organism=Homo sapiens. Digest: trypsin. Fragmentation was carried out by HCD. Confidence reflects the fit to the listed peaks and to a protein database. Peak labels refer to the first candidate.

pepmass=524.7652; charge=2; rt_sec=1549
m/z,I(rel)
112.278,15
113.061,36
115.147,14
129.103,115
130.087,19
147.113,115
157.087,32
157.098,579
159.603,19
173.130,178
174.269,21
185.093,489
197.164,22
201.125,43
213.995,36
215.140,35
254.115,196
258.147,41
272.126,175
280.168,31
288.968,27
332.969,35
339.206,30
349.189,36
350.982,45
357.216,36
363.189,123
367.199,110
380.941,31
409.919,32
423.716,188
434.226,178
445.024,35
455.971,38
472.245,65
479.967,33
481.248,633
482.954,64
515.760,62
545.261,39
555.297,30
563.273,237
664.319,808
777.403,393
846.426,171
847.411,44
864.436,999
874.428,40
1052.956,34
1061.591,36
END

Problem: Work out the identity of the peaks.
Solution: 147.113 [y1]; 363.189 [y3]; 434.226 [y4]; 563.273 [y5]; 664.319 [y6]; 777.403 [y7]; 864.436 [y8]; 481.248 [y9^2]; 185.093 [b2]; 272.126 [b3]; 129.103 [y1-H2O]; 130.087 [y1-NH3]; 258.147 [y2-H2O]; 545.261 [y5-H2O]; 846.426 [y8-H2O]; 847.411 [y8-NH3]; 423.716 [y8-H2O^2]; 472.245 [y9-H2O^2]; 254.115 [b3-H2O]; 367.199 [b4-H2O]; 157.098 [a2]; 515.760 [p-H2O^2]; 173.130 [internal-SL-CO]; 201.125 [internal-SL]; 215.140 [internal-LT]

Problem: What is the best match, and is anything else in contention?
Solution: SPSLTEASEK
P(correct): 99%

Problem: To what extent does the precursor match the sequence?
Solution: Computed m/z 524.7615, giving +7.1 ppm error.

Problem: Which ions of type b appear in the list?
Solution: b2 and b3.

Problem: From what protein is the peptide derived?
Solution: DNA cross-link repair 1A protein (DCLRE1A, Q6PJP8), residues 238 to 247.

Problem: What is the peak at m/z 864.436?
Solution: m/z 864.436 represents y8, namely the last 8 residues (SLTEASEK), charge 1+.